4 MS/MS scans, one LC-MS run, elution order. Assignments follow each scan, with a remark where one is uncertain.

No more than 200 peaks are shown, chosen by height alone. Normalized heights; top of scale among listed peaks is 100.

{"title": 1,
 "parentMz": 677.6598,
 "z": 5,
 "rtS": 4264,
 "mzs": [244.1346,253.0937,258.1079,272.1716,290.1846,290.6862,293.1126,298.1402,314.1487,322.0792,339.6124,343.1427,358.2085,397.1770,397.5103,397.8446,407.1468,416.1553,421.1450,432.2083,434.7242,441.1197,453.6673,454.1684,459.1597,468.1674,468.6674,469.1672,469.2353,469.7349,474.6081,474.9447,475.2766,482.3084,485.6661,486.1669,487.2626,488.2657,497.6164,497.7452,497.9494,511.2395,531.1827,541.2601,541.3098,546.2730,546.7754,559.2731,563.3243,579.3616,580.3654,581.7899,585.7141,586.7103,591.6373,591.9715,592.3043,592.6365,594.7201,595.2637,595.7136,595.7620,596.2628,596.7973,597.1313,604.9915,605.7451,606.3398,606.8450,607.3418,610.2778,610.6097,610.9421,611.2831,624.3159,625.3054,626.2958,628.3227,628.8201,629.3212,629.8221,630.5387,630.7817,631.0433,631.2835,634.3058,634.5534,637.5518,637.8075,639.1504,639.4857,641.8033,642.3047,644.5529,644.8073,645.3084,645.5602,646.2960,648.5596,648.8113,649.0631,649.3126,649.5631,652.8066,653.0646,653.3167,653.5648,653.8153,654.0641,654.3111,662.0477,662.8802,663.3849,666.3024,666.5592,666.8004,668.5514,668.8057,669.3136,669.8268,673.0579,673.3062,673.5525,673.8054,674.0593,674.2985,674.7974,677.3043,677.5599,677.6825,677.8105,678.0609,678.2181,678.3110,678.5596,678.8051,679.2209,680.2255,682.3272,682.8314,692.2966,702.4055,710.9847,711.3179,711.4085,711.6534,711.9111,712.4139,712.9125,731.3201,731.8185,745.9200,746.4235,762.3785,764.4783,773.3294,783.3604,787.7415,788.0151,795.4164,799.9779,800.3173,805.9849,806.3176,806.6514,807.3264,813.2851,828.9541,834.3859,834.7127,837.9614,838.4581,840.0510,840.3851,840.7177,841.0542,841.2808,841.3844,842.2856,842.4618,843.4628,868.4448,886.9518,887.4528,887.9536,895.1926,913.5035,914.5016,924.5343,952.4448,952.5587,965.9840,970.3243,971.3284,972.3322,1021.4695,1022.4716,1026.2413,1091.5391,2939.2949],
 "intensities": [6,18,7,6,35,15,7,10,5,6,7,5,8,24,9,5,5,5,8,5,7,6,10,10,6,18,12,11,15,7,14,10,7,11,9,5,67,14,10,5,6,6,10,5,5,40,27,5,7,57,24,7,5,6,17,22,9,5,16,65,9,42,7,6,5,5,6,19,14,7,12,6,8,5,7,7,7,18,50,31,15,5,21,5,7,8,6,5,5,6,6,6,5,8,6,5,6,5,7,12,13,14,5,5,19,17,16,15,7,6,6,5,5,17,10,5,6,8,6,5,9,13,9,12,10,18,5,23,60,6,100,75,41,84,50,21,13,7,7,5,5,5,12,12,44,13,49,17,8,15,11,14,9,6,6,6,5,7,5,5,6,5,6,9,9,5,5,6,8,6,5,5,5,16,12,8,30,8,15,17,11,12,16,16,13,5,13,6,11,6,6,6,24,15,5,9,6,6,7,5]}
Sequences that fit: no peptide assigned
Precursor neutral mass: 3383.263 Da

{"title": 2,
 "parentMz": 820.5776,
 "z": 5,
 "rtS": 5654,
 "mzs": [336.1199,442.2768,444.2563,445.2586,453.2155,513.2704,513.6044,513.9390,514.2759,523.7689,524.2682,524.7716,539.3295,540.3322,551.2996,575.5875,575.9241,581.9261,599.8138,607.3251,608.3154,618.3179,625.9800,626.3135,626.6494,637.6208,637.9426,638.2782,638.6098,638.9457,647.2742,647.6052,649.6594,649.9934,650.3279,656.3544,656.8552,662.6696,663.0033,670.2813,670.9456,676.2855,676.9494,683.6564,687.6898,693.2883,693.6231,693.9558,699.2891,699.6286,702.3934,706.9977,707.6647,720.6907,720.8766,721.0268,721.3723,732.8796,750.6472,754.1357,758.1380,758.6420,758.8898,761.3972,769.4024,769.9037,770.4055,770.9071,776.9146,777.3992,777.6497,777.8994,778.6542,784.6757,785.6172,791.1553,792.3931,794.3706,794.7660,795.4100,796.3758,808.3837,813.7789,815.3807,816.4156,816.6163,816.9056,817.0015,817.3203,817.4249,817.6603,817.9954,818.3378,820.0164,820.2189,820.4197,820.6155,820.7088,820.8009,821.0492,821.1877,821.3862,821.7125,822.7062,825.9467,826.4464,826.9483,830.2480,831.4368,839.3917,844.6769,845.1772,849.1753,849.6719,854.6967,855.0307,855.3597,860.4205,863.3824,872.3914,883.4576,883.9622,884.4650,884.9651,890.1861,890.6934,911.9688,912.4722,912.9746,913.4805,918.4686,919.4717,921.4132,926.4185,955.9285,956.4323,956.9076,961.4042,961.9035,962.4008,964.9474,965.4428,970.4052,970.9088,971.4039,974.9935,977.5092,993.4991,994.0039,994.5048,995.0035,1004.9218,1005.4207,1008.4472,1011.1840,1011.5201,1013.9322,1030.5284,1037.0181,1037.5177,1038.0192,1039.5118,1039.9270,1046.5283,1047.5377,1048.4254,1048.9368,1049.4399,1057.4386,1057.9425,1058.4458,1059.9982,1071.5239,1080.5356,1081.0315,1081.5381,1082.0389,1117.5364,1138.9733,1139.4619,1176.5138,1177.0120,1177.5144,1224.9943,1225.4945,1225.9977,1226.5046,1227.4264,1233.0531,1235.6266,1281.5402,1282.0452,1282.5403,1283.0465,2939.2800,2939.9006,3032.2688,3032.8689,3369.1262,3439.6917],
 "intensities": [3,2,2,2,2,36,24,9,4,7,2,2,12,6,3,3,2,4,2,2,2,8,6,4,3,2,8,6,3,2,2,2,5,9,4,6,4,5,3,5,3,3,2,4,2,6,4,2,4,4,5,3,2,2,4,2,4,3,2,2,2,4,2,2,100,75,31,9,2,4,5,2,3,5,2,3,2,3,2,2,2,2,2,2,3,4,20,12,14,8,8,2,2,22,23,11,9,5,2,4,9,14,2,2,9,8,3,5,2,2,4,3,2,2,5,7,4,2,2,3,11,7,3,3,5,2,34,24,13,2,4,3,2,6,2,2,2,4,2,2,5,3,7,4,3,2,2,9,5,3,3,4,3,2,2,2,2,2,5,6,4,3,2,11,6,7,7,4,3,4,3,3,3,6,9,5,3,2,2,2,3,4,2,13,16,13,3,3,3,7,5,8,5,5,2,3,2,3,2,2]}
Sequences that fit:
1) FPSMEKPQFDHQNS(+79.97)SVSSYGDLPELQRPETSPLDR 35%
2) FPS(+79.97)MEKPQFDHQNSSVSSYGDLPELQRPETSPLDR 30%
3) FPSMEKPQFDHQNSS(+79.97)VSSYGDLPELQRPETSPLDR 20%
Localization is not certain.
Precursor neutral mass: 4097.852 Da
Peak identities for the leading candidate:
mz,ion
336.1199,internal YGD
513.2704,y13³⁺
513.6044,y13³⁺ isotope
513.9390,y13³⁺ 2nd isotope
514.2759,y13³⁺ 3rd isotope
599.8138,y10²⁺
608.3154,y16³⁺
647.2742,b16³⁺
647.6052,b16³⁺ isotope
656.3544,y11²⁺
656.8552,y11²⁺ isotope
662.6696,y17³⁺
663.0033,y17³⁺ isotope
676.2855,b17³⁺
720.6907,y19³⁺
720.8766,y12²⁺
721.0268,y19³⁺ isotope
721.3723,y12²⁺ isotope
769.4024,y13²⁺
769.9037,y13²⁺ isotope
770.4055,y13²⁺ 2nd isotope
770.9071,y13²⁺ 3rd isotope
817.0015,b21³⁺
817.4249,y14-NH3²⁺
825.9467,y14²⁺
826.4464,y14²⁺ isotope
826.9483,y14²⁺ 2nd isotope
854.6967,b22³⁺
855.0307,b22³⁺ isotope
855.3597,b22³⁺ 2nd isotope
883.4576,y15²⁺
883.9622,y15²⁺ isotope
884.4650,y15²⁺ 2nd isotope
884.9651,y15²⁺ 3rd isotope
911.9688,y16²⁺
912.4722,y16²⁺ isotope
912.9746,y16²⁺ 2nd isotope
913.4805,y16²⁺ 3rd isotope
921.4132,b16-H3PO4²⁺
961.4042,b16-H2O²⁺
961.9035,b16-H2O²⁺ isotope
962.4008,b16-H2O²⁺ 2nd isotope
970.4052,b16²⁺
970.9088,b16²⁺ isotope
971.4039,b16²⁺ 2nd isotope
993.4991,y17²⁺
994.0039,y17²⁺ isotope
994.5048,y17²⁺ 2nd isotope
995.0035,y17²⁺ 3rd isotope
1004.9218,b17-H2O²⁺
1005.4207,b17-H2O²⁺ isotope
1008.4472,b18-H3PO4²⁺
1013.9322,b17²⁺
1037.0181,y18²⁺
1037.5177,y18²⁺ isotope
1038.0192,y18²⁺ 2nd isotope
1048.4254,b18-H2O²⁺
1057.4386,b18²⁺
1057.9425,b18²⁺ isotope
1058.4458,b18²⁺ 2nd isotope
1071.5239,y19-H2O²⁺
1080.5356,y19²⁺
1081.0315,y19²⁺ isotope
1081.5381,y19²⁺ 2nd isotope
1082.0389,y19²⁺ 3rd isotope
1138.9733,b19²⁺
1224.9943,b21²⁺
1225.4945,b21²⁺ isotope
1225.9977,b21²⁺ 2nd isotope
1226.5046,b21²⁺ 3rd isotope
1281.5402,b22²⁺
1282.0452,b22²⁺ isotope
1282.5403,b22²⁺ 2nd isotope
1283.0465,b22²⁺ 3rd isotope

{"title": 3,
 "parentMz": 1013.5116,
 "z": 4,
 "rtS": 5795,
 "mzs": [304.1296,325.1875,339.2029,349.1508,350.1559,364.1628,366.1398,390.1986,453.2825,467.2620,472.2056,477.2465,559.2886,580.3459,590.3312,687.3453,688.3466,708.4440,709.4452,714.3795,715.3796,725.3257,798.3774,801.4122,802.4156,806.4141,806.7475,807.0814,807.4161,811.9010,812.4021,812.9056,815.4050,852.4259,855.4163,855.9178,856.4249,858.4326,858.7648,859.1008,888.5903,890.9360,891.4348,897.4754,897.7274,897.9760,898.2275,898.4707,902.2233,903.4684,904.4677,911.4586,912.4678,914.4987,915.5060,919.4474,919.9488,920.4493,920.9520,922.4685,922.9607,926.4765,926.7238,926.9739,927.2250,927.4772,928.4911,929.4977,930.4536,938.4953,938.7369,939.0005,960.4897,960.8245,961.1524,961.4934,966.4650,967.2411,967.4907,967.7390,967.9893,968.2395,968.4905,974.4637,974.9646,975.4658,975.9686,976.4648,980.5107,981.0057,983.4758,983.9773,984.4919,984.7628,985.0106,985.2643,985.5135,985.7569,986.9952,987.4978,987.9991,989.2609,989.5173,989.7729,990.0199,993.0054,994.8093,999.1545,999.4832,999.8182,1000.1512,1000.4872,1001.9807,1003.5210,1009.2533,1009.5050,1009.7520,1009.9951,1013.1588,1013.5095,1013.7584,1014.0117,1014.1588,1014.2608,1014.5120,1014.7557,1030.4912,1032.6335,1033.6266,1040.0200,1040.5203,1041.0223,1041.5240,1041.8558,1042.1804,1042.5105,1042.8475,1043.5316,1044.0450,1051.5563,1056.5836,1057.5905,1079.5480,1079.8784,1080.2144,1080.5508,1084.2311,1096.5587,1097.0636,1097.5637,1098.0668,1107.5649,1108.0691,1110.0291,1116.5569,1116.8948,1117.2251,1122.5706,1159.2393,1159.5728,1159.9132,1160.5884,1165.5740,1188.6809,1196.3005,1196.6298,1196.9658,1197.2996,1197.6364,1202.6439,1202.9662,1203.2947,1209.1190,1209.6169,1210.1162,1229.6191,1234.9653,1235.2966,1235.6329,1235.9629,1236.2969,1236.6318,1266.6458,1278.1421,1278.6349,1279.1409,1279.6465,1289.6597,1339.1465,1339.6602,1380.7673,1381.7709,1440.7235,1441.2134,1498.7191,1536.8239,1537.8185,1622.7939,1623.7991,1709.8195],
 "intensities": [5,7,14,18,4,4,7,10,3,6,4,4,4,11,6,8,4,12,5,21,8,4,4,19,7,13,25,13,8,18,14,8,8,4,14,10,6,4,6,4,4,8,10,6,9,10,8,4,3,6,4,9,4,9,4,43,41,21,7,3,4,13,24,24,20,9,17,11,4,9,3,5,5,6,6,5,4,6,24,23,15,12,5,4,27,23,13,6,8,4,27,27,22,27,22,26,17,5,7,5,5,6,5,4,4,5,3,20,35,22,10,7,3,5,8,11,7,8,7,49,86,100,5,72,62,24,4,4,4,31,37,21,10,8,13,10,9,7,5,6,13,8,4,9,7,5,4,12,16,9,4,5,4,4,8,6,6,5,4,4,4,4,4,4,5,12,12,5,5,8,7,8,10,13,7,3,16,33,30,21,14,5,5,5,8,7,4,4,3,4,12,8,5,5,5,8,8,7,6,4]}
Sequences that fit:
1) ANYPLQQLKPGAVSS(+79.97)PQLLQGASPQMSQHLSPQVDQK 85%
2) ANYPLQQLKPGAVS(+79.97)SPQLLQGASPQMSQHLSPQVDQK 15%
Localization is not certain.
Calculated mass: 4050.0034 Da
Precursor mass error: +3.4 ppm
Cleavages seen: 22 of 36
Precursor neutral mass: 4050.017 Da
Peak identities for the leading candidate:
mz,ion
325.1875,internal PQV
339.2029,internal PLQ
349.1508,b3
350.1559,b3 isotope
390.1986,y3
467.2620,internal PLQQ
559.2886,b5
580.3459,internal PLQQL
687.3453,b6
688.3466,b6 isotope
708.4440,internal PLQQLK
709.4452,internal PLQQLK isotope
714.3795,y6
715.3796,y6 isotope
798.3774,b7-NH3
801.4122,y7
802.4156,y7 isotope
806.4141,y22³⁺
806.7475,y22³⁺ isotope
807.0814,y22³⁺ 2nd isotope
807.4161,y22³⁺ 3rd isotope
811.9010,y14²⁺
812.4021,y14²⁺ isotope
812.9056,y14²⁺ 2nd isotope
815.4050,b7
855.4163,y15²⁺
855.9178,y15²⁺ isotope
856.4249,y15²⁺ 2nd isotope
890.9360,y16²⁺
891.4348,y16²⁺ isotope
897.4754,y8-NH3
911.4586,b8-NH3
912.4678,b8-NH3 isotope
914.4987,y8
915.5060,y8 isotope
919.4474,y17²⁺
919.9488,y17²⁺ isotope
920.4493,y17²⁺ 2nd isotope
920.9520,y17²⁺ 3rd isotope
926.4765,y34⁴⁺
926.7238,y34⁴⁺ isotope
926.9739,y34⁴⁺ 2nd isotope
927.2250,y34⁴⁺ 3rd isotope
928.4911,b8
929.4977,b8 isotope
930.4536,b17²⁺
967.2411,y35⁴⁺
967.4907,y35⁴⁺ isotope
967.7390,y35⁴⁺ 2nd isotope
967.9893,y35⁴⁺ 3rd isotope
974.4637,y18-H2O²⁺
974.9646,y18-NH3²⁺
975.4658,y18-NH3²⁺ isotope
975.9686,y18-NH3²⁺ 2nd isotope
976.4648,y18-NH3²⁺ 3rd isotope
983.4758,y18²⁺
983.9773,y18²⁺ isotope
986.9952,b18²⁺
987.4978,b18²⁺ isotope
987.9991,b18²⁺ 2nd isotope
999.1545,y28³⁺
999.4832,y28³⁺ isotope
999.8182,y28³⁺ 2nd isotope
1000.1512,y28³⁺ 3rd isotope
1009.2533,p-NH3⁴⁺
1009.5050,p-NH3⁴⁺ isotope
1009.7520,p-NH3⁴⁺ 2nd isotope
1009.9951,p-NH3⁴⁺ 3rd isotope
1013.5095,p⁴⁺
1013.7584,p⁴⁺ isotope
1014.0117,p⁴⁺ 2nd isotope
1014.2608,p⁴⁺ 3rd isotope
1040.0200,y19²⁺
1040.5203,y19²⁺ isotope
1041.0223,y19²⁺ 2nd isotope
1041.5240,y19²⁺ 3rd isotope
1043.5316,b19²⁺
1051.5563,y9
1056.5836,b9
1057.5905,b9 isotope
1079.5480,y30³⁺
1079.8784,y30³⁺ isotope
1080.2144,y30³⁺ 2nd isotope
1080.5508,y30³⁺ 3rd isotope
1096.5587,y20²⁺
1097.0636,y20²⁺ isotope
1097.5637,y20²⁺ 2nd isotope
1098.0668,y20²⁺ 3rd isotope
1107.5649,b20²⁺
1108.0691,b20²⁺ isotope
1209.1190,y22²⁺
1209.6169,y22²⁺ isotope
1210.1162,y22²⁺ 2nd isotope
1234.9653,y34³⁺
1235.2966,y34³⁺ isotope
1235.6329,y34³⁺ 2nd isotope
1235.9629,y34³⁺ 3rd isotope
1266.6458,y11
1380.7673,b13
1381.7709,b13 isotope
1536.8239,b15-H3PO4
1537.8185,b15-H3PO4 isotope
1622.7939,y14
1623.7991,y14 isotope
1709.8195,y15

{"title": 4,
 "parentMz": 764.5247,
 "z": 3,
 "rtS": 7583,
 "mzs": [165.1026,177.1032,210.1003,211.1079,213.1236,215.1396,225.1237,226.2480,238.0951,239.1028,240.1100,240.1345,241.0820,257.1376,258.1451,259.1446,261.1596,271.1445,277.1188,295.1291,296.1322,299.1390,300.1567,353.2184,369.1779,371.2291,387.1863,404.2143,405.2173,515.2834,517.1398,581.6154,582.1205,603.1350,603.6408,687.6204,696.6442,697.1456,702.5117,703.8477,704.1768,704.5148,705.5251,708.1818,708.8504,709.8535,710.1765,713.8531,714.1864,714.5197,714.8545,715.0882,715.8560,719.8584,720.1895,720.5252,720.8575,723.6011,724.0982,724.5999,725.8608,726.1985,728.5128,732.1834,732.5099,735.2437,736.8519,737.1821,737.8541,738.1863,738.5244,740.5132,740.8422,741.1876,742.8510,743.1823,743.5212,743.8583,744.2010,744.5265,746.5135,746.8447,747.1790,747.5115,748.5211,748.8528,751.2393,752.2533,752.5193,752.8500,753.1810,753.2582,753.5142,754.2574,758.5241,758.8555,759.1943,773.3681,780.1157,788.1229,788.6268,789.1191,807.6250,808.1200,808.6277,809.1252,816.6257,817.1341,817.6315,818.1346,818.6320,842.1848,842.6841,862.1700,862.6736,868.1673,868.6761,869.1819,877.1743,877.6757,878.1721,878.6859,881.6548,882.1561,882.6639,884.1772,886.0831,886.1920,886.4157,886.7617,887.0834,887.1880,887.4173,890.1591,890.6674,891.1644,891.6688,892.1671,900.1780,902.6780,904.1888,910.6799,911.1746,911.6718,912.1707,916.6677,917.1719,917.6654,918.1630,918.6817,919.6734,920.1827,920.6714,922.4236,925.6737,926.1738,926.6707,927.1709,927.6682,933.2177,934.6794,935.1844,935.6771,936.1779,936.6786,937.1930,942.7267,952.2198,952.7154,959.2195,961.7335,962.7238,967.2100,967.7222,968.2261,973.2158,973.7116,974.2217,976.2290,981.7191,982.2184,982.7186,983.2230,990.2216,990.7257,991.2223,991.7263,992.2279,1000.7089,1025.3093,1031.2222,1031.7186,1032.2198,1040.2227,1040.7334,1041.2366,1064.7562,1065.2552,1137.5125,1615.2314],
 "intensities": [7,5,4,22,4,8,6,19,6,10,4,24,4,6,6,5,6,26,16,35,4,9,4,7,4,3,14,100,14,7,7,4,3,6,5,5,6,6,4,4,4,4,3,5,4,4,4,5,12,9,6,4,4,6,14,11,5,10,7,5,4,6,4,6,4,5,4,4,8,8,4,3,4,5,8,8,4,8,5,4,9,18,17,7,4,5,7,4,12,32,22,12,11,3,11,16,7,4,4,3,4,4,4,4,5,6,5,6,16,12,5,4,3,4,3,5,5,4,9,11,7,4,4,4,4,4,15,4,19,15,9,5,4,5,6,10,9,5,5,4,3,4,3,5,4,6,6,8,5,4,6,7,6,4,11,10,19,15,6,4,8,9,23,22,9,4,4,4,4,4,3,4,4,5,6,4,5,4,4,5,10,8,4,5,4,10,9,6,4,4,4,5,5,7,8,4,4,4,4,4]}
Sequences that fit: none found
Precursor neutral mass: 2290.552 Da

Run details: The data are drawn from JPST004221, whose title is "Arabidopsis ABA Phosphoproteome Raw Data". Sample species: Arabidopsis thaliana. Conditions of this sample: strain: Col-0; genotype: wild type; material: shoot; treatment: abscisic acid (ABA); dose: 50 µM; time: 90 min; extract: phosphopeptide enrichment (HAMMOC). Digestion enzyme: trypsin. Instrument: Q Exactive (fragmentation by HCD).